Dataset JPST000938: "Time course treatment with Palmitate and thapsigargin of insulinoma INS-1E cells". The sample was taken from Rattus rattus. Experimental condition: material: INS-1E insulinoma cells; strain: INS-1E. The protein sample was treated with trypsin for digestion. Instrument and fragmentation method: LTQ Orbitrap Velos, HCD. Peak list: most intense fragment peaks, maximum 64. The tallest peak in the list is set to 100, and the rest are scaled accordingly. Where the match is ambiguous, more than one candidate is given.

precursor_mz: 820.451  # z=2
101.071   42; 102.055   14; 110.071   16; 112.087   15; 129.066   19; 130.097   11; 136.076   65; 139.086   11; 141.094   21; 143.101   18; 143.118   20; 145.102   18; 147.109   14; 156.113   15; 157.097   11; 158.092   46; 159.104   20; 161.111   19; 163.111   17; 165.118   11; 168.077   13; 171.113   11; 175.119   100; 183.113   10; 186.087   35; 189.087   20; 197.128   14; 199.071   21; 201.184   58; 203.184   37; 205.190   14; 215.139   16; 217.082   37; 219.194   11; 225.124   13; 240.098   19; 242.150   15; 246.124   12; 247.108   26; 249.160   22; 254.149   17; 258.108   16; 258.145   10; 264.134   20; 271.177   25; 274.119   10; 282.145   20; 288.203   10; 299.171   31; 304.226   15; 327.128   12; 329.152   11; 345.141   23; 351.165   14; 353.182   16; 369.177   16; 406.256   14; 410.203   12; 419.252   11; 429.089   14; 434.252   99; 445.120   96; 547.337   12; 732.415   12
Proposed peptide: [+304.2054]-EIQGISEQYLR, 99%
Modified residues: an iTRAQ 8-plex tag on the N-terminus
Share of listed intensity explained: 36%
Cleavages seen: 5 of 10
Precursor neutral mass: 1638.887 Da
Fragment annotation:
101.07  immonium Q
102.06  immonium E
112.09  immonium R-NH3
136.08  immonium Y
158.09  y1-NH3
175.12  y1
258.15  int GIS
271.18  y2-NH3
288.20  y2
299.17  int IQG
327.13  int SEQ-H2O
345.14  int SEQ
406.26  a1
434.25  b1
547.34  b2
732.42  b4